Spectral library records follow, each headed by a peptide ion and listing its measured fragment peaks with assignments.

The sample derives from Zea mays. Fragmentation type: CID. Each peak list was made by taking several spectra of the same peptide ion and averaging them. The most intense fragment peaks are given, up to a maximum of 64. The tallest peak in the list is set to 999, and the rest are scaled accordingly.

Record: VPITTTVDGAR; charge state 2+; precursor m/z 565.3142
303.17 175 y(3)
310.20 23 b(3)
312.19 68 PIT internal
357.17 23
411.25 29 b(4)
413.23 34 PITT internal
418.20 43 y(4)
432.21 52
434.22 33
450.74 22
452.25 22
471.21 34
494.28 27 b(5)-H2O
497.75 31
499.26 24 y(5)-H2O
506.75 25
506.77 48 y(10)-H2O^2
507.77 28
515.77 574 y(10)^2
517.26 79 y(5)
545.30 133
547.77 32
548.26 61
550.25 36
555.28 27
556.30 27 p-H2O^2
556.78 23
557.75 23
557.80 22
574.24 34
584.30 27
618.31 159 y(6)
635.29 246
658.38 40
669.37 32
701.34 54
719.36 295 y(7)
721.35 22
728.38 31
734.35 209
758.37 22
772.42 159
776.39 24
784.39 43
802.39 49 y(8)-H2O
803.38 40 y(8)-NH3
804.37 26 y(8)-NH3 M+1
820.40 999 y(8)
821.39 792 y(8) M+1
830.39 22
883.46 67
900.48 147
902.47 24
915.47 22 y(9)-H2O
916.47 48
933.49 340 y(9)
934.47 665
935.50 51
943.47 30
946.52 31
994.47 22
1012.51 30
1030.54 140 y(10)
1033.54 32
Confidence: 0.99

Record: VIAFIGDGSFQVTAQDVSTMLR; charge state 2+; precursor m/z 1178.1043
403.26 295 a(4)
431.26 901 b(4)
520.28 364 y(4)
544.34 999 b(5)
601.36 391 b(6)
607.31 820 y(5)
706.38 335 y(6)
716.39 438 b(7)
773.41 276 b(8)
821.41 618 y(7)
860.44 420 b(9)
949.46 458 y(8)
962.96 299 y(18)^2
989.49 307 b(10)-H2O
1007.51 251 b(10)
1020.50 641 y(9)
1036.49 348 y(19)^2
1072.02 335 y(20)^2
1072.52 505 y(20)^2 M+1
1121.55 954 y(10)
1169.08 289 p-H2O^2
1220.62 324 y(11)
1234.63 441 b(12)
1348.66 217 y(12)
Confidence: 0.99

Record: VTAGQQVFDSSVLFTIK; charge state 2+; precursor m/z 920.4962
361.24 362 y(3)
457.23 444 b(5)
484.24 257
508.30 556 y(4)
567.28 226 b(6)-H2O
568.27 301 b(6)-NH3
585.29 812 b(6)
621.39 315 y(5)
656.36 161 a(7)
666.35 370 b(7)-H2O
667.34 256 b(7)-NH3
684.36 999 b(7)
720.45 191 y(6)
771.36 324
784.91 200 y(14)^2
807.48 239 y(7)
820.43 529 y(15)^2
831.43 213 b(8)
837.91 426
870.95 179 y(16)^2
871.45 281 y(16)^2 M+1
894.51 328 y(8)
911.48 328 p-H2O^2
911.97 647 p-NH3^2
946.45 132 b(9)
1009.55 551 y(9)
1156.61 850 y(10)
1255.68 333 y(11)
1383.74 176 y(12)
1384.74 177 y(12) M+1
Confidence: 0.99